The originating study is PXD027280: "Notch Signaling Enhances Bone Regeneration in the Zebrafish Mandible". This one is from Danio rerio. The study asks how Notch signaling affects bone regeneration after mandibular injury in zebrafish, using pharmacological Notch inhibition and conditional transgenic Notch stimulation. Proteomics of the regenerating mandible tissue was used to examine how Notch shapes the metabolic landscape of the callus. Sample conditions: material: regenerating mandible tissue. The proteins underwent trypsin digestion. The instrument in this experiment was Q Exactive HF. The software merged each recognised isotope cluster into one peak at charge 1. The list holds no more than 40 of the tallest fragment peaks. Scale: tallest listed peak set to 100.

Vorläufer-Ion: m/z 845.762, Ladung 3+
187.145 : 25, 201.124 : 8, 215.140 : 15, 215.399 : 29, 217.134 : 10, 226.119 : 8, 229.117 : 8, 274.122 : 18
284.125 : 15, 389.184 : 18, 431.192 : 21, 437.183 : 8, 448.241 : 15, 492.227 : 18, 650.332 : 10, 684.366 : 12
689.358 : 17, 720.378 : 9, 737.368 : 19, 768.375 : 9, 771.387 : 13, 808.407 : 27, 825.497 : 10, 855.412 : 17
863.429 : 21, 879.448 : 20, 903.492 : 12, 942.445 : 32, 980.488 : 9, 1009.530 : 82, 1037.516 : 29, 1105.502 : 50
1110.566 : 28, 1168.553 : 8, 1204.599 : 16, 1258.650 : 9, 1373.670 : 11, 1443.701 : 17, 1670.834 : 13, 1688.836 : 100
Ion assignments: 492.23 (y4), 768.38 (y6 +YI), 855.41 (y7 +S), 942.45 (y8 +S), 1105.50 (y9 +Y), 689.36 (b6), 903.49 (b8 +TL), 1204.60 (b10 +WD), 274.12 (b2-H2O)
Putative peptide: YQGQLVTLWDLLYSSYISEEK [probable, 90%]
Chemical formula: C118H175N25O37
Monoisotopic mass: 2534.2581 Da
Explained intensity: 23%
Bonds covered: 8 of 20
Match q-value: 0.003
Order not shown by the fragments: Y1-V6, T7-L8, W9-D10, Y16-I17, S18-K21